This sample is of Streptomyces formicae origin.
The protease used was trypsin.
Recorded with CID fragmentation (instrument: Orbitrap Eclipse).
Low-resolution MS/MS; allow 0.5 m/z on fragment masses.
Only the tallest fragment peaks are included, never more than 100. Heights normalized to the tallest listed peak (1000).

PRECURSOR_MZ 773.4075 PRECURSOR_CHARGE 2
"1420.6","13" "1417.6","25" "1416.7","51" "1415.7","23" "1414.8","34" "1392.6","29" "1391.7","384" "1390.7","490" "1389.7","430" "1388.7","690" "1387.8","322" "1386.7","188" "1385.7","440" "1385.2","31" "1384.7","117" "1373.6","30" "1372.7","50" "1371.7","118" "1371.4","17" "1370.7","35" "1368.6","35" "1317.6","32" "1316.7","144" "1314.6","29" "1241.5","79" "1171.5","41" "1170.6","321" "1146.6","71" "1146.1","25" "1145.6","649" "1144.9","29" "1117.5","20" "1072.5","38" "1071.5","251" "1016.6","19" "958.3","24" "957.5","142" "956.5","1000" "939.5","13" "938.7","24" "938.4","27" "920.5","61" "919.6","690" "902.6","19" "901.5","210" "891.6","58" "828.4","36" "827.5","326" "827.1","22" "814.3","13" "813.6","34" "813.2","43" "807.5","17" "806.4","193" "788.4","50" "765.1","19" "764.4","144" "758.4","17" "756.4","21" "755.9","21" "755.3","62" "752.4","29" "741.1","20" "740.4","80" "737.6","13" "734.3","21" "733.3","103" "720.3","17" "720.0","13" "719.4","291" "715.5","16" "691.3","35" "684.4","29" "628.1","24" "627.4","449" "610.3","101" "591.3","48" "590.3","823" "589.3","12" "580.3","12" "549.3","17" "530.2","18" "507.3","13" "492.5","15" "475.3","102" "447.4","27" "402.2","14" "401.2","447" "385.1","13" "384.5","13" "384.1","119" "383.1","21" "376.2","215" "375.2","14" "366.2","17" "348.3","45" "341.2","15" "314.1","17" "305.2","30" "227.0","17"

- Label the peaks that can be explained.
    401.2 y_3
  530.2 y_4
  627.4 y_5
  740.4 y_6
  827.5 y_7
  956.5 y_8
  1071.5 y_9
  1170.6 y_10
  376.2 b_1
  475.3 b_2
  590.3 b_3
  719.4 b_4
  806.4 b_5
  919.6 b_6
  1016.6 b_7
  1145.6 b_8
  1371.7 b_10
  383.1 y_3-H2O
  610.3 y_5-NH3
  938.4 y_8-H2O
  788.4 b_5-H2O
  901.5 b_6-H2O
  348.3 a_1
  447.4 a_2
  891.6 a_6
  764.4 parent-H2O²⁺
  402.2 y_3 isotope
  591.3 b_3 isotope
  807.5 b_5 isotope
  828.4 y_7 isotope
  902.6 b_6-H2O isotope
  920.5 b_6 isotope
  957.5 y_8 isotope
  1072.5 y_9 isotope
  1171.5 y_10 isotope
  1372.7 b_10 isotope

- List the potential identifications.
  (tmtpro)-AVDESIPEPER (near certain)

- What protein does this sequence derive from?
  Elongation factor Tu (tuf, A0A291QDM5), residues 197 to 207.

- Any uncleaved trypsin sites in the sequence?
  The peptide contains none.

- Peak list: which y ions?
  y3, y4, y5, y6, y7, y8, y9 and y10.